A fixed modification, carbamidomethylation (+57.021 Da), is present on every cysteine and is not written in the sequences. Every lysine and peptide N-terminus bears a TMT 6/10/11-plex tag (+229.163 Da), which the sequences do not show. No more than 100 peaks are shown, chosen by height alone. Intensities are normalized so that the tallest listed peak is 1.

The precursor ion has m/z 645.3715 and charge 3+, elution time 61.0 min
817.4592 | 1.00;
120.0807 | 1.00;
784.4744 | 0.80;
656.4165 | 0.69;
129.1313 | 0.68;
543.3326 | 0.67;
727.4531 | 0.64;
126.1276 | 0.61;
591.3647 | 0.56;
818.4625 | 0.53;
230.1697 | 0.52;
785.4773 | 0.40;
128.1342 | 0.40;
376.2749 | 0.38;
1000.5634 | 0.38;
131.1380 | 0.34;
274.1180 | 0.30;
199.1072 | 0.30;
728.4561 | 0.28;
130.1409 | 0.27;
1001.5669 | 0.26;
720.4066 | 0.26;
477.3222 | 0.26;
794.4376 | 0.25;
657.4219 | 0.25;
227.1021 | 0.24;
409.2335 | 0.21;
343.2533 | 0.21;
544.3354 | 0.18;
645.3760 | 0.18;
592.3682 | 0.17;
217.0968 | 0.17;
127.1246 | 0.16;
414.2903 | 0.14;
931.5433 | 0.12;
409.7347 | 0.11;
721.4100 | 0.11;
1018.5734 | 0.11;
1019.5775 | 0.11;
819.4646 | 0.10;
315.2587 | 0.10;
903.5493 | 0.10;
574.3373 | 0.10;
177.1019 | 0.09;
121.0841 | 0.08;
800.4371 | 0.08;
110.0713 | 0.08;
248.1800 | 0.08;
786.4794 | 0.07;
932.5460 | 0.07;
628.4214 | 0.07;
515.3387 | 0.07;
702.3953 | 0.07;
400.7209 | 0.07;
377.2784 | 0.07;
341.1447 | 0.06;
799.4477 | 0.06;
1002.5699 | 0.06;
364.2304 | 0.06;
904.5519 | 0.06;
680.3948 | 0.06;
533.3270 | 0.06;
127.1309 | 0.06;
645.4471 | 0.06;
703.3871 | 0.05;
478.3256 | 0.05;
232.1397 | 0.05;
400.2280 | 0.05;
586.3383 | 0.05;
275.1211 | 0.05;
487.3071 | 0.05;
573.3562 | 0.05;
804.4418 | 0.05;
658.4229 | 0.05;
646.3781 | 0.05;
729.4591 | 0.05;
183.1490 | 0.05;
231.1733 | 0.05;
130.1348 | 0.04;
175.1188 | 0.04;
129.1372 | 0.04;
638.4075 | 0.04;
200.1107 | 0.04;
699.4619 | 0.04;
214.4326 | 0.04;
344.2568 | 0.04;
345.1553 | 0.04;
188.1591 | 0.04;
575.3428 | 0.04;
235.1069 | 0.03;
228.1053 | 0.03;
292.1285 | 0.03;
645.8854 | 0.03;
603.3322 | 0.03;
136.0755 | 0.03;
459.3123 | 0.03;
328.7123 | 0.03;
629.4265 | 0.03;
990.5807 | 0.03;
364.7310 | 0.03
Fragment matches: y1 = 376.2749, y2 = 477.3222, y3 = 591.3647, y4 = 720.4066, y5 = 817.4592, y5²⁺ = 409.2335, b1 = 343.2533, b2 = 414.2903, b3 = 543.3326, b4 = 656.4165, b5 = 727.4531, b6 = 784.4744, b7 = 931.5433, b8 = 1018.5734, y2-H2O = 459.3123, y3-H2O = 573.3562, y3-NH3 = 574.3373, y4-H2O = 702.3953, y4-NH3 = 703.3871, y5-H2O = 799.4477, y5-NH3 = 800.4371, y5-H2O²⁺ = 400.2280, y5-NH3²⁺ = 400.7209, b4-H2O = 638.4075, b8-H2O = 1000.5634, a1 = 315.2587, a3 = 515.3387, a4 = 628.4214, a5 = 699.4619, a7 = 903.5493, a8 = 990.5807, int. PE-CO = 199.1072, int. FS-H2O = 217.0968, int. PE = 227.1021, int. FS = 235.1069, int. GFS-H2O = 274.1180, int. GFS = 292.1285, int. PEN = 341.1447, immonium F = 120.0807, tag ion = 230.1697, tag reporter = 126.1276, tag reporter = 127.1246, tag reporter = 127.1309, tag reporter = 128.1342, tag reporter = 129.1313, tag reporter = 129.1372, tag reporter = 130.1348, tag reporter = 130.1409, tag reporter = 131.1380, immonium F+i = 121.0841, int. PE-CO+i = 200.1107, int. PE+i = 228.1053, tag ion+i = 231.1733, int. GFS-H2O+i = 275.1211, b1+i = 344.2568, y1+i = 377.2784, y5²⁺+i = 409.7347, y2+i = 478.3256, b3+i = 544.3354, y3-NH3+i = 575.3428, y3+i = 592.3682, a4+i = 629.4265, b4+i = 657.4219, b4+2i = 658.4229, y4+i = 721.4100, b5+i = 728.4561, b5+2i = 729.4591, b6+i = 785.4773, b6+2i = 786.4794, y5+i = 818.4625, y5+2i = 819.4646, a7+i = 904.5519, b7+i = 932.5460, b8-H2O+i = 1001.5669, b8-H2O+2i = 1002.5699, b8+i = 1019.5775
Candidates, best first:
#1 IAELAGFSVPENTK - 0.99
Chemical formula: C82[13C]8H146N18[15N]2O26
Calculated monoisotopic mass: 1933.0926 Da
Precursor mass error: +0.0 ppm
Measured neutral mass: 1933.093 Da
Order taken from the database: none

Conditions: Proteolysis: trypsin.